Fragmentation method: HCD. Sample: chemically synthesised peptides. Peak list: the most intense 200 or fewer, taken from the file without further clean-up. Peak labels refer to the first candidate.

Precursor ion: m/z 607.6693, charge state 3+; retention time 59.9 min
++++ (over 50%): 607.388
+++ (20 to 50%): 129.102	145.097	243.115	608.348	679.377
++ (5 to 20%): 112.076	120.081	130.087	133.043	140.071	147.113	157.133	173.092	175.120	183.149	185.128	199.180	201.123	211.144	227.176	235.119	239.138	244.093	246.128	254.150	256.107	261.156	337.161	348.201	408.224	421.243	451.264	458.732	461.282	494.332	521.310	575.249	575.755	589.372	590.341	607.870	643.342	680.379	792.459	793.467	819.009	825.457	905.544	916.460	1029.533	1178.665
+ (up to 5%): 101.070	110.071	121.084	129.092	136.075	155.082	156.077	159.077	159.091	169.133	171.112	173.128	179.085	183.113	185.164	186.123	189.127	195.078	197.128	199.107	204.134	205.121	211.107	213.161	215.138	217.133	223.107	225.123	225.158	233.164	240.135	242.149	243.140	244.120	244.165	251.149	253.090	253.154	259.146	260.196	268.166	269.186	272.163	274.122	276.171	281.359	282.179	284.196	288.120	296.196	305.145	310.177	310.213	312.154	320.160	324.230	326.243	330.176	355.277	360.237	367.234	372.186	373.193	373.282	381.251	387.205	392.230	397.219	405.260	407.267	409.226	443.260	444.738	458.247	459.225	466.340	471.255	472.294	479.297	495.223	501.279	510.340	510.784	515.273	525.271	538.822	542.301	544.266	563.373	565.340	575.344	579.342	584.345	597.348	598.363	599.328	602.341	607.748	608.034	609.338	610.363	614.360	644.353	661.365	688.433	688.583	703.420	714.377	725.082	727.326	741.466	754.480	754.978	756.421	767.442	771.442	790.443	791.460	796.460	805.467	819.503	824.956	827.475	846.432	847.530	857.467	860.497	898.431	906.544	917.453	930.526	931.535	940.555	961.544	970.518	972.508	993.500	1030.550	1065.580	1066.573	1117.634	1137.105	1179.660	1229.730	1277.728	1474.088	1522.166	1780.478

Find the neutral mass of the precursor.
1819.986 Da = 3 × (m/z − 1.00728).

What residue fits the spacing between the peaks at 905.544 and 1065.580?
Between the peaks lies a gap of 160.036, matching cysteine (C) with carbamidomethylation, for which the residue mass is 160.031.

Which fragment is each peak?
imm Q at 101.070 | imm F at 120.081 | imm F+i at 121.084 | y_1-18 at 129.102 | y_1-17 at 130.087 | imm C(cam) at 133.043 | a_2 at 145.097 | y_1 at 147.113 | b_2-18 at 155.082 | b_2 at 173.092 | y_2-18 at 186.123 | y_2 at 204.134 | LAS-18 internal at 254.150 | y_3 at 261.156 | LAS internal at 272.163 | b_3 at 288.120 | DQK internal at 372.186 | VLC[Carbamidomethyl] internal at 373.193 | LC[Carbamidomethyl]L internal at 387.205 | y_4 at 408.224 | y_4+i at 409.226 | b_8^2 at 458.732 | DQKV internal at 471.255 | b_9^2 at 515.273 | y_5 at 521.310 | b_5 at 544.266 | b_6 at 643.342 | y_7-18 at 661.365 | y_7 at 679.377 | y_7+i at 680.379 | y_13^2 at 703.420 | b_7 at 756.421 | y_14^2 at 767.442 | y_8 at 792.459 | y_8+i at 793.467 | y_15^2 at 824.956 | b_8-18 at 898.431 | y_9 at 905.544 | y_9+i at 906.544 | b_8 at 916.460 | b_9 at 1029.533 | y_10 at 1065.580 | y_11 at 1178.665 | y_11+i at 1179.660 | y_12 at 1277.728

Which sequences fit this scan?
1. TADQKVLC[Carbamidomethyl]LLASLFGGK, probability 0.99